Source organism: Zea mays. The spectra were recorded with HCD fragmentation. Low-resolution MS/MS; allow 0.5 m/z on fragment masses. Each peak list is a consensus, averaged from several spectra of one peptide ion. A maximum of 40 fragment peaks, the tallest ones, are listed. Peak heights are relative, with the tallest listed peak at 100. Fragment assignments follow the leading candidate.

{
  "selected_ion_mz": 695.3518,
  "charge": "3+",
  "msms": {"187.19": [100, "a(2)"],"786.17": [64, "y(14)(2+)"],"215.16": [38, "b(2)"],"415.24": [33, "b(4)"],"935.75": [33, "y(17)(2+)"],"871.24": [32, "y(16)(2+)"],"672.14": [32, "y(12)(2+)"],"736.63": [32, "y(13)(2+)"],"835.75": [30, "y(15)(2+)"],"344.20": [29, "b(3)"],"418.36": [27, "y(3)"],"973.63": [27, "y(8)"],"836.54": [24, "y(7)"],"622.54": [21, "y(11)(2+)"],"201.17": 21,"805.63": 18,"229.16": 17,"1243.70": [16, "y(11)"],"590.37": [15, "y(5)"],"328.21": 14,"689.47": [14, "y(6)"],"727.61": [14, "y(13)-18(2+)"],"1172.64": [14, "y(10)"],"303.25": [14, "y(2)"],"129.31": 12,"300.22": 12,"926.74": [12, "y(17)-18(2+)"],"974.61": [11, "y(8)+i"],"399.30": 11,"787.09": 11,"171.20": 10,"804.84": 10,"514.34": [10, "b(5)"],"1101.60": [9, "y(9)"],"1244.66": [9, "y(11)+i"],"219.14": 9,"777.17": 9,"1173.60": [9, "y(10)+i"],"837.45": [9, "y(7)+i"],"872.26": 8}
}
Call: DVEAVVEVAAQHFVGDDRK (secure, 99%)
Formula: C90H142N26O31
Calculated monoisotopic mass: 2083.0334 Da
Share of listed intensity explained: 81%
Bond coverage: 15 of 18
Residues the ladder does not order: D1-V2, G15-D16, R18-K19